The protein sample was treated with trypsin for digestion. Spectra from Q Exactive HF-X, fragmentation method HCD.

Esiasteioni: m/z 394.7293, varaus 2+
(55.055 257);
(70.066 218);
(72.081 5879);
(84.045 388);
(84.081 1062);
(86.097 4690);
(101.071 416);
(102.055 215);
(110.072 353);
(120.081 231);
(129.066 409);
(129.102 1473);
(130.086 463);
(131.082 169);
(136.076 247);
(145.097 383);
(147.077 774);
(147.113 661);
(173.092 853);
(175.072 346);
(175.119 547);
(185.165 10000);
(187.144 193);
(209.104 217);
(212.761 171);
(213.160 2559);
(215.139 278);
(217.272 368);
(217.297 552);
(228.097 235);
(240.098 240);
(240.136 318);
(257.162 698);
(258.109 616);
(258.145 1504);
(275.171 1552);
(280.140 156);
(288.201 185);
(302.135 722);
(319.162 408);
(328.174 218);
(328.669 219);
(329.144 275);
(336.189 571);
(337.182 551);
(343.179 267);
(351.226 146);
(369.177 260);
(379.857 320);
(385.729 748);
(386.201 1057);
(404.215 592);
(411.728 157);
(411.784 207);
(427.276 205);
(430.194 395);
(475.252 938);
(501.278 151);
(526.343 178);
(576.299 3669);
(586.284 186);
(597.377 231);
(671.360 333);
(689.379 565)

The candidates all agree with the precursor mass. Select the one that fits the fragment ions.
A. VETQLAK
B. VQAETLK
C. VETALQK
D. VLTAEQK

The answer is D.

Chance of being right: 99%
Interpreted peaks: immonium V at 72.081, immonium E-18 at 84.045, immonium K-17 at 84.081, immonium L/I at 86.097, immonium Q at 101.071, immonium E at 102.055, y1-18 at 129.102, y1-17 at 130.086, internal TA-28 at 145.097, y1 at 147.113, internal TA at 173.092, a2 at 185.165, internal LT-28 at 187.144, b2 at 213.160, internal LT at 215.139, internal EQ-18 at 240.098, y2-18 at 257.162, internal EQ at 258.109, y2-17 at 258.145, y2 at 275.171, y5-17(2+) at 280.140, internal TAE at 302.135, internal AEQ at 329.144, y6-18(2+) at 336.189, y3-18 at 386.201, y3 at 404.215, internal TAEQ at 430.194, y4 at 475.252, y5 at 576.299, y6 at 689.379